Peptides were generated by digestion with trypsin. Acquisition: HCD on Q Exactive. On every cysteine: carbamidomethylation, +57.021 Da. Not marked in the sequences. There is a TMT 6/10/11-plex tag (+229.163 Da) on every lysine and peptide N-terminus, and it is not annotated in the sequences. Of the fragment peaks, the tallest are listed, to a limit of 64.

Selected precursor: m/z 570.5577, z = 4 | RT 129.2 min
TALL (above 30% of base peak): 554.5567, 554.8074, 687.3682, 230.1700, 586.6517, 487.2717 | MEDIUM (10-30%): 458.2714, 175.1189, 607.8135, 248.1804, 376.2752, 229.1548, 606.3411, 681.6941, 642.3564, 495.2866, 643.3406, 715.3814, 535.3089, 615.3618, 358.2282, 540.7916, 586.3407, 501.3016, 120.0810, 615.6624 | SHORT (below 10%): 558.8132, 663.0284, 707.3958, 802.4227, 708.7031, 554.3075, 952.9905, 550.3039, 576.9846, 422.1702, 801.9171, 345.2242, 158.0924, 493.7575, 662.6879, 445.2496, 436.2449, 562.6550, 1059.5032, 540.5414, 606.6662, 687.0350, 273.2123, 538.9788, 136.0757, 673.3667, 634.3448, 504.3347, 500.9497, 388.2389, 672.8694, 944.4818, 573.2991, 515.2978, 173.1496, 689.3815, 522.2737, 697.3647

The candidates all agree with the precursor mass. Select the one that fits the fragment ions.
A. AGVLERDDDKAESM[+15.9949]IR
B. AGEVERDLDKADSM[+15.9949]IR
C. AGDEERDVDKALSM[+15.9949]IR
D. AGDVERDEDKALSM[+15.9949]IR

Answer: B (AGEVERDLDKADSM[+15.9949]IR).

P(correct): 99%
Interpreted peaks:
- y1-NH3, 158.0924
- y1, 175.1189
- intact tag, 230.1700
- a1, 273.2123
- b2, 358.2282
- b6++, 436.2449
- y4-CH4SO, 458.2714
- b3, 487.2717
- b7++, 493.7575
- y4, 522.2737
- b8++, 550.3039
- prec-CH4SO++++, 554.5567
- prec-CH4SO++++ isotope, 554.8074
- y5-CH4SO, 573.2991
- b4, 586.3407
- b12+++, 586.6517
- b9++, 607.8135
- b13+++, 615.6624
- b5-H2O, 697.3647
- b5, 715.3814
- y14-NH3++, 952.9905